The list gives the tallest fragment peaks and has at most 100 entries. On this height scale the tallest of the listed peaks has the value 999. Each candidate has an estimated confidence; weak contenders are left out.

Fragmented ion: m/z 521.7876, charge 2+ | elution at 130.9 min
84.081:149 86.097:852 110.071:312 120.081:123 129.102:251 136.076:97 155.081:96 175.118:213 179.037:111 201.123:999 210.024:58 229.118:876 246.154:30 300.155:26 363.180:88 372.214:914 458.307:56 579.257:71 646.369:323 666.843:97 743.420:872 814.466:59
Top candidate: DLAPGMVLAR (99%)
PTMs: none
Molecular formula: C45H79N13O13S
Explained intensity: 80%
Bonds covered: 6 of 9
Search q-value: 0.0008
Source protein: Response regulator (PP_2942, Q88IQ7)
Observed mass: 1041.561 Da
Order not fixed by the main ion series: D1-L2, G5-M6, V7-L8
Fragment matches: 86.10 imm L/I, 155.08 int. PG, 175.12 y1, 201.12 a2, 229.12 b2, 246.15 y2, 300.16 b3, 372.21 y7^2, 458.31 y4, 646.37 y6, 743.42 y7, 814.47 y8

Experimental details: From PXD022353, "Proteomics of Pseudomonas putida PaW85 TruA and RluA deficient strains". Organism of origin: Pseudomonas putida KT2440. Cleaved with trypsin. Recorded on LTQ Orbitrap XL.